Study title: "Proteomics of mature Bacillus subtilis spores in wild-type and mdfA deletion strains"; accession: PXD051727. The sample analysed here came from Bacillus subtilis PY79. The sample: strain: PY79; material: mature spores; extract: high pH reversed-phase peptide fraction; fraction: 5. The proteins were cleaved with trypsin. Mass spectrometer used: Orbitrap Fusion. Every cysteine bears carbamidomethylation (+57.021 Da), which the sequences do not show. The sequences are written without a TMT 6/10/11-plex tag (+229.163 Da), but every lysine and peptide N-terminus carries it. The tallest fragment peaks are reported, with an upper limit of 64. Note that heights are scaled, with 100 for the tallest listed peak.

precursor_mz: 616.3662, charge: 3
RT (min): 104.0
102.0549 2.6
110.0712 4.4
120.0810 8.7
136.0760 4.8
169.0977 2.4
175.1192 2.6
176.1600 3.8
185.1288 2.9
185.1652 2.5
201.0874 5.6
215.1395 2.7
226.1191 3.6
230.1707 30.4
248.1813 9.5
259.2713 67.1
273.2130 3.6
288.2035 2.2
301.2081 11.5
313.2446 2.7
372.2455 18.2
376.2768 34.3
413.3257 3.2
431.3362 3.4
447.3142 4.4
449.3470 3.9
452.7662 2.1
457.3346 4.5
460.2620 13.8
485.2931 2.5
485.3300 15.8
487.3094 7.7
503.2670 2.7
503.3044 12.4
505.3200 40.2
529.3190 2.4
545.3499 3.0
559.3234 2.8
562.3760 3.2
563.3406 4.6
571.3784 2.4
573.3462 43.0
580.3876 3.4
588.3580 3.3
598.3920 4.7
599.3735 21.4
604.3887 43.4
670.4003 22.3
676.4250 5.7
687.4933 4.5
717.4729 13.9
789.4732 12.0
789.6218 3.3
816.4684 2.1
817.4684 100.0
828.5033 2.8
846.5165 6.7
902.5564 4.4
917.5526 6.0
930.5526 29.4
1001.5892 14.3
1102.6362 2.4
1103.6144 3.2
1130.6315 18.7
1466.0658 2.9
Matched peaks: 102.0549 is Imm-E | 120.0810 is Imm-F | 185.1288 is internal LA | 201.0874 is internal AE | 230.1707 is cleaved tag | 376.2768 is y1 | 460.2620 is b2 | 487.3094 is y2-H2O | 505.3200 is y2 | 545.3499 is a3 | 573.3462 is b3 | 604.3887 is y3 | 670.4003 is b4 | 717.4729 is y4 | 789.4732 is a5 | 817.4684 is b5 | 828.5033 is y5-H2O | 846.5165 is y5 | 902.5564 is a6 | 917.5526 is y6 | 930.5526 is b6 | 1001.5892 is b7 | 1102.6362 is a8 | 1130.6315 is b8
Ranking: {"TELPFLAEIVEK": "90%"}
Molecular formula: C81[13C]8H145N15[15N]2O24
Theoretical neutral mass: 1846.0857 Da
Cleavages seen: 10 of 11
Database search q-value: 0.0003
From protein: 2-isopropylmalate synthase (leuA, P94565)
Order not fixed by the main ion series: T1-E2